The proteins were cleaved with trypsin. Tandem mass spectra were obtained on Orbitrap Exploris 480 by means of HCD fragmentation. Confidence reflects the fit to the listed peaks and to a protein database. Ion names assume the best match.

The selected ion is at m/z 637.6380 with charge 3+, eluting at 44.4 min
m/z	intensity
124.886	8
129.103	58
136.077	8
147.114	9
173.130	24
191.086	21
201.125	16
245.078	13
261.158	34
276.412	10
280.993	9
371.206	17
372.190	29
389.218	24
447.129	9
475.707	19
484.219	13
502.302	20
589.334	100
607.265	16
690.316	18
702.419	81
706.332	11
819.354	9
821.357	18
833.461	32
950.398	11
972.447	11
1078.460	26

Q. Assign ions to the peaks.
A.
147.114 → y1 +K
261.158 → y2 +N
389.218 → y3 +Q
502.302 → y4 +I
589.334 → y5 +S
702.419 → y6 +L
833.461 → y7 +M
607.265 → b5
706.332 → b6 +V
821.357 → b7 +D
950.398 → b8 +E
475.707 → b8^2+
1078.460 → b9 +Q
129.103 → y1-H2O
371.206 → y3-H2O
372.190 → y3-NH3
191.086 → a2
173.130 → LS-CO internal
201.125 → LS internal
245.078 → DE internal

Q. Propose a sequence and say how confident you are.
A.
1) MSMKEVDEQMLSIQNK - 99%